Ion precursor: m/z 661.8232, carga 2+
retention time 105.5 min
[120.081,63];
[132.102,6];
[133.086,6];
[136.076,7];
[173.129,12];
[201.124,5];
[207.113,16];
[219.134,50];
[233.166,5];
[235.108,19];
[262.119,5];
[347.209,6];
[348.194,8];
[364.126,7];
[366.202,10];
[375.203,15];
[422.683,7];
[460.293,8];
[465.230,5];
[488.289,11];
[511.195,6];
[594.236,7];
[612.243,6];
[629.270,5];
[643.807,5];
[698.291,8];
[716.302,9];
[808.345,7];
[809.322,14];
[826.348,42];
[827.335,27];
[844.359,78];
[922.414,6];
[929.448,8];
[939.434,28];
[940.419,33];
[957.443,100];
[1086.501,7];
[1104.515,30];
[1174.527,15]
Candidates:
1) QHDFTSQIFSL, probability 99%
Modified residues: none
Formula: C60H87N15O19
Calculated monoisotopic mass: 1321.6303 Da
Explained intensity: 83%
Bond coverage: 6 of 10
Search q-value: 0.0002
Ion assignments: 132.102 y1, 219.134 y2, 366.202 y3, 629.270 b5, 716.302 b6, 844.359 b7, 422.683 b7^2+, 957.443 b8, 1104.515 b9, 201.124 y2-H2O, 348.194 y3-H2O, 364.126 b3-NH3, 511.195 b4-NH3, 612.243 b5-NH3, 698.291 b6-H2O, 826.348 b7-H2O, 827.335 b7-NH3, 939.434 b8-H2O, 940.419 b8-NH3, 1086.501 b9-H2O, 1174.527 b10-NH3, 929.448 a8, 207.113 int. FS-CO, 235.108 int. FS, 120.081 imm. F

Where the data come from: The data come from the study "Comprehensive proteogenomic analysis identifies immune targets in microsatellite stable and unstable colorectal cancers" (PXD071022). Sample: Homo sapiens. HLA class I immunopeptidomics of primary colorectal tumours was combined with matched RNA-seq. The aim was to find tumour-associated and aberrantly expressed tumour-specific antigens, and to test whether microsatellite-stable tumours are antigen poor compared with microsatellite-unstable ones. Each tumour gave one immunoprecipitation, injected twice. These are peptides measured without any protease digest. The spectra were recorded on Orbitrap Ascend.